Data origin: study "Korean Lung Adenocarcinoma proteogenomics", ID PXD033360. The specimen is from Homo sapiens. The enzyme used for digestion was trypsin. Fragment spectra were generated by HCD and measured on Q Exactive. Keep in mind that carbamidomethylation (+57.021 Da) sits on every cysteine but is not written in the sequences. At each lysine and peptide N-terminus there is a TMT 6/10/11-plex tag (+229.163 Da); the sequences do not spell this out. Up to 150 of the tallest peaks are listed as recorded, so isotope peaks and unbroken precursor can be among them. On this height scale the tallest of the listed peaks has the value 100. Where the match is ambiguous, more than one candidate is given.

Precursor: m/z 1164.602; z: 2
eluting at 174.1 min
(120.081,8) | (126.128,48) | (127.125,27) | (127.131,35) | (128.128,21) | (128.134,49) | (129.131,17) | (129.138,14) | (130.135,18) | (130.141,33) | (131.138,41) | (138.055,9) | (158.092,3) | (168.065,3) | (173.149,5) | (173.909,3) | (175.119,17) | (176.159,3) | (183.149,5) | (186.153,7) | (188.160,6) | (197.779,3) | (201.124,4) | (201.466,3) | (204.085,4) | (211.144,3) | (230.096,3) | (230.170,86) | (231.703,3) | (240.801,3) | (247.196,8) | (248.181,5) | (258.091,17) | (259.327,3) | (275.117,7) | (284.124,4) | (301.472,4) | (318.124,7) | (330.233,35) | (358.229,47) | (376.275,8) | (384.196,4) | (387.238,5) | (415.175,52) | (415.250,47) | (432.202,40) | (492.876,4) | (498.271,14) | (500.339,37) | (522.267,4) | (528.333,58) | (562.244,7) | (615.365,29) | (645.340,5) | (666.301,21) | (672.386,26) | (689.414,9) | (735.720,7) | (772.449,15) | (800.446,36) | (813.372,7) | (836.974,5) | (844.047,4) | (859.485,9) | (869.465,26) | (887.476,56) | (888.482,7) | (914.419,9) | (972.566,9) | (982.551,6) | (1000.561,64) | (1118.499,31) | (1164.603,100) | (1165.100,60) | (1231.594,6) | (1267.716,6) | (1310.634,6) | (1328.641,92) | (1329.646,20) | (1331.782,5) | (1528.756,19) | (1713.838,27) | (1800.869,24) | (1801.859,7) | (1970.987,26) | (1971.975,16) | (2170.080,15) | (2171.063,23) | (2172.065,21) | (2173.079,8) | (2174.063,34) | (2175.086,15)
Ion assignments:
120.081,imm. F
126.128,reporter ion
127.125,reporter ion
127.131,reporter ion
128.128,reporter ion
128.134,reporter ion
129.131,reporter ion
129.138,reporter ion
130.135,reporter ion
130.141,reporter ion
131.138,reporter ion
158.092,y1-NH3
175.119,y1
183.149,internal-LP-CO
201.124,internal-LS
211.144,internal-LP
230.096,internal-PC-CO
230.170,tag ion
258.091,internal-PC
318.124,y2-NH3
330.233,a1
358.229,b1
415.175,y3-NH3
415.250,b2
432.202,y3
500.339,a3
528.333,b3
562.244,y4-NH3
615.365,b4
666.301,y5
672.386,b5
772.449,a6
800.446,b6
813.372,y6
859.485,a7
869.465,b7-H2O
887.476,b7
888.482,b7 13C
914.419,y7
972.566,a8
982.551,b8-H2O
1000.561,b8
1118.499,y9
1164.603,precursor(2+)
1165.100,precursor(2+) 13C
1231.594,y10
1267.716,b11
1310.634,y11-H2O
1328.641,y11
1329.646,y11 13C
1528.756,y13
1713.838,y15
1800.869,y16
1801.859,y16 13C
1970.987,y18
1971.975,y18 13C
Candidates, best first:
- QGLSGQSLPLGFTFSFPCR (99%)
Mods: only the fixed ones
Chemical formula: C103[13C]4H163N26[15N]O29S
Cleavages seen: 16 of 18
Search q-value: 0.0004
Protein: Hexokinase-3 (HK3, P52790)
Protein's organism: Homo sapiens
Precursor neutral mass: 2327.189 Da
Residues whose order the peaks leave open: S15-F16, P17-C18